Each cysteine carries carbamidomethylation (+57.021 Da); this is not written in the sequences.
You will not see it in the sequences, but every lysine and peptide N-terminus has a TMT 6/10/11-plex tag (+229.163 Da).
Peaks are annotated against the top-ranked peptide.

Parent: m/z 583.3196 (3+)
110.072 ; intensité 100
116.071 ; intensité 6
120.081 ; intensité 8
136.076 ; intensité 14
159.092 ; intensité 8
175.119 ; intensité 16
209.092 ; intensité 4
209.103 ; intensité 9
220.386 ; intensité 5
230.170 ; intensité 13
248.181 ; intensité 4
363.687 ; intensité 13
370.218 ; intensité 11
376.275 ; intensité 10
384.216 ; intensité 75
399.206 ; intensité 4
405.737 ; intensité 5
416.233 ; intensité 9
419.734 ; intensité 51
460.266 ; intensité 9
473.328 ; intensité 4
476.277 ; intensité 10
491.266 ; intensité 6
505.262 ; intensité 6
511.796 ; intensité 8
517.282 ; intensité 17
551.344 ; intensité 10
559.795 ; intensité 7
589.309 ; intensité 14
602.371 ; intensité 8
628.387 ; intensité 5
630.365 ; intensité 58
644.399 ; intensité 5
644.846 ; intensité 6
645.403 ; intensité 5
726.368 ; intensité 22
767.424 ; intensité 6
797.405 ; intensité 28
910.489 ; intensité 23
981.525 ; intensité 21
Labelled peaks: 175.119 is y1 +R | 460.266 is y3 +VW | 589.309 is y4 +E | 726.368 is y5 +H | 363.687 is y5++ | 797.405 is y6 +A | 399.206 is y6++ | 910.489 is y7 +L | 981.525 is y8 +A | 491.266 is y8++ | 559.795 is y9++ +H | 416.233 is b2 +AD | 517.282 is b3 +T | 630.365 is b4 +L | 767.424 is b5 +H | 384.216 is b5++ | 419.734 is b6++ +A | 476.277 is b7++ +L | 511.796 is b8++ +A | 644.846 is b10++ +HE | 602.371 is a4 | 209.103 is HA internal | 110.072 is Imm-H | 159.092 is Imm-W | 230.170 is cleaved tag
Likeliest peptide: ADTLHALAHEVWR
Probability correct: 99%
Runners-up: -
Molecular formula: C76[13C]4H123N22[15N]O21 | Theoretical neutral mass: 1746.9368 Da | Cleavages seen: 10 of 12 | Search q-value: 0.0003

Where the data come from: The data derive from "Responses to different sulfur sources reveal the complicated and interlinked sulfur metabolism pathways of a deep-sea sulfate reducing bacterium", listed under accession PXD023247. Origin (species): Oceanidesulfovibrio marinus. The sample: run type: fraction series; strain: CS1; material: cells. The sample was digested using trypsin. Mass spectrometer Q Exactive Plus, fragmentation HCD.